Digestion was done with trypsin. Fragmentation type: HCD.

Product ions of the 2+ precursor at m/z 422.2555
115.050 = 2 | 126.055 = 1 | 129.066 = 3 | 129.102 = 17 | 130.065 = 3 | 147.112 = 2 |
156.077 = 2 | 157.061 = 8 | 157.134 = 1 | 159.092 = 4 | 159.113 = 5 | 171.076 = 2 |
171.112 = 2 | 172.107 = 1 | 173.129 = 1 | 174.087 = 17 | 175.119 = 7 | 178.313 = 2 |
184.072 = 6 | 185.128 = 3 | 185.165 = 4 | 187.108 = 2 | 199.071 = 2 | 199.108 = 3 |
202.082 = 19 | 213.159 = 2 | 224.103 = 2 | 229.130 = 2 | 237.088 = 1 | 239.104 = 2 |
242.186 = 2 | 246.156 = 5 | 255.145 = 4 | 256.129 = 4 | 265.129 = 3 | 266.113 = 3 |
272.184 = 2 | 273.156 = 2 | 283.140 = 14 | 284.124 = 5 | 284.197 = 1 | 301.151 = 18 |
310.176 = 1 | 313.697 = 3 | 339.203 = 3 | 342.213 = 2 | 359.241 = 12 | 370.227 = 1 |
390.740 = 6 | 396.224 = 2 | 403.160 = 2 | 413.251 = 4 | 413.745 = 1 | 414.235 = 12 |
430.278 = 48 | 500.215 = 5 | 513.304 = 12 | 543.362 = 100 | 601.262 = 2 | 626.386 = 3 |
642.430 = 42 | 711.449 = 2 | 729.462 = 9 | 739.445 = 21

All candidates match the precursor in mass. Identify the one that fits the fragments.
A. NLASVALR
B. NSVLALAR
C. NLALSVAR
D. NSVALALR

Answer: B

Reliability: 0.99
Peak annotations:
157.134,int(LA-28)
159.113,int(SV-28)
174.087,a2
175.119,y1
184.072,b2-18
185.128,int(LA)
185.165,int(VL-28)
187.108,int(SV)
202.082,b2
213.159,int(VL)
229.130,y2-17
246.156,y2
272.184,y5^2
273.156,a3
283.140,b3-18
284.124,b3-17
284.197,int(VLA)
301.151,b3
342.213,y3-17
359.241,y3
396.224,b4-18
413.251,precursor-18^2
413.745,precursor-17^2
414.235,b4
430.278,y4
543.362,y5
642.430,y6
711.449,y7-18
729.462,y7